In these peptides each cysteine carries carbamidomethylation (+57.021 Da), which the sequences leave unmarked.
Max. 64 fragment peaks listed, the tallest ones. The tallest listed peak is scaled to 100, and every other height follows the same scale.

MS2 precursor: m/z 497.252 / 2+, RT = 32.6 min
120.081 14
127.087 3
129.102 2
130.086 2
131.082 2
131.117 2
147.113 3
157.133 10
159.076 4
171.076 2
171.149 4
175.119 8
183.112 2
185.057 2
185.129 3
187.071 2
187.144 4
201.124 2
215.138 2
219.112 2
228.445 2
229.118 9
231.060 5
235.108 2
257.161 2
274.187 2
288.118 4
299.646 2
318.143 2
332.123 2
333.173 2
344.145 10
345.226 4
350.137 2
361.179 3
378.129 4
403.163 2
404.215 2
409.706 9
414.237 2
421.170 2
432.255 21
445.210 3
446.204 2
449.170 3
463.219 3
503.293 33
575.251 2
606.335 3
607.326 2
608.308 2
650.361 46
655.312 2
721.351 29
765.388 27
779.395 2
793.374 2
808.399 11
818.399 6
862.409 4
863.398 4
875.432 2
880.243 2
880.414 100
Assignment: LN[+0.9840]DFASAVR
Probability: 99%
Modified residues: deamidation on N2
Calculated mass: 992.4927 Da
Matched intensity: 66%
Bonds covered: 8 of 8
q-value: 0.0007
Residues the ladder does not order: none
Fragment ions: y1 175.119 | y2 274.187 | y3 345.226 | y4 432.255 | y5 503.293 | y6 650.361 | y7 765.388 | y8 880.414 | b2 229.118 | b3 344.145 | y2-NH3 257.161 | y8-H2O 862.409 | a2 201.124 | int. AS-CO 131.082 | int. AS 159.076 | int. FA 219.112 | int. N[+0.9840]D 231.060 | int. N[+0.9840]DF 378.129 | int. DFAS 421.170 | int. N[+0.9840]DFA 449.170 | immonium F 120.081

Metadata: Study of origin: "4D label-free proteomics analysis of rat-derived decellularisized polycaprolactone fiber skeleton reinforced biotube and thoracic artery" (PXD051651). Origin (species): Rattus norvegicus. The study profiles the proteins in two decellularized rat-derived scaffolds to judge their capacity to induce vascular regeneration as vascular grafts. It compares a decellularized polycaprolactone fiber skeleton reinforced biotube with decellularized thoracic artery using label-free proteomics. Experimental condition: material: decellularized polycaprolactone fiber reinforced biotube. For digestion, trypsin was used. Instrument: Orbitrap Fusion, HCD.